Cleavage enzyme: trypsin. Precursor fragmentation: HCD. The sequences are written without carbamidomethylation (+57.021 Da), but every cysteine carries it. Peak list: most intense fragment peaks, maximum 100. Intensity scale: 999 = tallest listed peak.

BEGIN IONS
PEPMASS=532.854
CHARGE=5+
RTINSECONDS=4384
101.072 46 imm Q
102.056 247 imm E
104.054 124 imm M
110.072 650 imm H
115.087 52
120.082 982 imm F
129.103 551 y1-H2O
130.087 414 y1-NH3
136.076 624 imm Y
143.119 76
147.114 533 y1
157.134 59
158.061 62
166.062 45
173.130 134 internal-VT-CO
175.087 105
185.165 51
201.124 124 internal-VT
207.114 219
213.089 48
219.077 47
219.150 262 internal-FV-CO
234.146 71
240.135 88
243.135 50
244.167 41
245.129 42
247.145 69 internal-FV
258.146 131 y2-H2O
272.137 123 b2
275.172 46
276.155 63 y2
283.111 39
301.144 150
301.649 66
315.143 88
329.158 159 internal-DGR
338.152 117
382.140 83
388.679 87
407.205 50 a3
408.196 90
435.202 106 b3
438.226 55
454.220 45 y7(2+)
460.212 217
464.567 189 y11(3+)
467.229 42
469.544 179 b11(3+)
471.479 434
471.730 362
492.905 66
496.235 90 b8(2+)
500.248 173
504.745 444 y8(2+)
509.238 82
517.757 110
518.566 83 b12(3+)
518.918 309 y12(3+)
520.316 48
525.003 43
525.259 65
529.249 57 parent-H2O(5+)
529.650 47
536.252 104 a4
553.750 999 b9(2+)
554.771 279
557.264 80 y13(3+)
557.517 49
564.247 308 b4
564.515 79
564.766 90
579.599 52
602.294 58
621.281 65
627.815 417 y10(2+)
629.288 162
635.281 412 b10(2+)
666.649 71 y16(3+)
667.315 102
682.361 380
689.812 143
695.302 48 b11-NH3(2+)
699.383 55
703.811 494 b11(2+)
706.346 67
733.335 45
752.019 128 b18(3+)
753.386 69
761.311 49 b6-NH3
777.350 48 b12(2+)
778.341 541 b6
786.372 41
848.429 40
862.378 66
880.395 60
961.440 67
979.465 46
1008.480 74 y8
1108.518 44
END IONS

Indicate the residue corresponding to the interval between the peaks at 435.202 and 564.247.
The spacing comes out at 129.045. That corresponds to glutamate (E), residue mass 129.043.

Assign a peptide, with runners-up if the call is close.
RDYEVDGRDYHFVTSREQMEK
Conf.: 0.99